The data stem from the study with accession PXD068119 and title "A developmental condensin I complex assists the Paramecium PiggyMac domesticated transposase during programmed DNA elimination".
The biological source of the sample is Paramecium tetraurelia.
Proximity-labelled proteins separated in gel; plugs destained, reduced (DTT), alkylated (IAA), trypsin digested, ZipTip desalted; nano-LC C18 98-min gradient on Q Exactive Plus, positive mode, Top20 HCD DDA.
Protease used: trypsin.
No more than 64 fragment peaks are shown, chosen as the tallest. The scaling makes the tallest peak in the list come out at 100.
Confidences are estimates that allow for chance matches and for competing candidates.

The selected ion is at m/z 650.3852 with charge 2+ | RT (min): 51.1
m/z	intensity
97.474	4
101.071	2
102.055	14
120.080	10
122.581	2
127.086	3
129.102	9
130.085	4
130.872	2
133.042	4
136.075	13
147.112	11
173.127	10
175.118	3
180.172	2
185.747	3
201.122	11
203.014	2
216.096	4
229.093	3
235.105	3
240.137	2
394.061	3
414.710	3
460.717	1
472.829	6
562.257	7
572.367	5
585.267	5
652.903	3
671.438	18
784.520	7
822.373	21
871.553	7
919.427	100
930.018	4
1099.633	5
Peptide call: VTNNSIVVNLVK, 99%
Mods: none
Theoretical neutral mass: 1298.7558 Da
Cleavages seen: 6 of 11
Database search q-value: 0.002
From protein: Calcyclin-binding protein (GSPATT00013231001, A0D3Z9)
Location: 139-150
Marked peaks: y6 671.438, b2 201.122, y1 147.112, a2 173.127, y1-H2O 129.102, y7 784.520, y8 871.553, y5 572.367, y10 1099.633, y1-NH3 130.085